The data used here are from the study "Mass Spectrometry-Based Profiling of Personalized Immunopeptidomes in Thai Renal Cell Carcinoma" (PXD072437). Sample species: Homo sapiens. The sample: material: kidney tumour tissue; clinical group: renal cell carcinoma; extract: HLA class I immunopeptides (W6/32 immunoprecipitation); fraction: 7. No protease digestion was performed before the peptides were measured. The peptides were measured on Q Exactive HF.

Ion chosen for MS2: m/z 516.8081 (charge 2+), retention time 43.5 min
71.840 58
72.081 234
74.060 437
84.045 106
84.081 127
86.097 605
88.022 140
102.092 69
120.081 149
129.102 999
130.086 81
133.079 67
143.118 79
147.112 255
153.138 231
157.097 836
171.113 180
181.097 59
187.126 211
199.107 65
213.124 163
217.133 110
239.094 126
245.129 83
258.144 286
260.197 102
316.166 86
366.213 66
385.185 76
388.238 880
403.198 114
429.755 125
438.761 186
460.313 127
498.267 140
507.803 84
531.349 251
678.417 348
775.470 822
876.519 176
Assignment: GVTPFASILK, probability 99%
Modifications: none; Calculated mass: 1031.6015 Da; Intensity explained: 84%; Measured neutral mass: 1031.602 Da
Ions assigned:
  147.11 y1
  260.20 y2
  460.31 y4
  531.35 y5
  678.42 y6
  775.47 y7
  388.24 y7++
  876.52 y8
  438.76 y8++
  157.10 b2
  258.14 b3
  130.09 y1-NH3
  429.76 y8-H2O++
  129.10 a2
  507.80 prec-H2O++
  171.11 TP-CO internal
  181.10 TP-H2O internal
  199.11 TP internal
  217.13 PF-CO internal
  245.13 PF internal
  316.17 PFA internal
  403.20 PFAS internal
  72.08 immonium V
  74.06 immonium T
  84.08 immonium K-NH3
  86.10 immonium L/I
  120.08 immonium F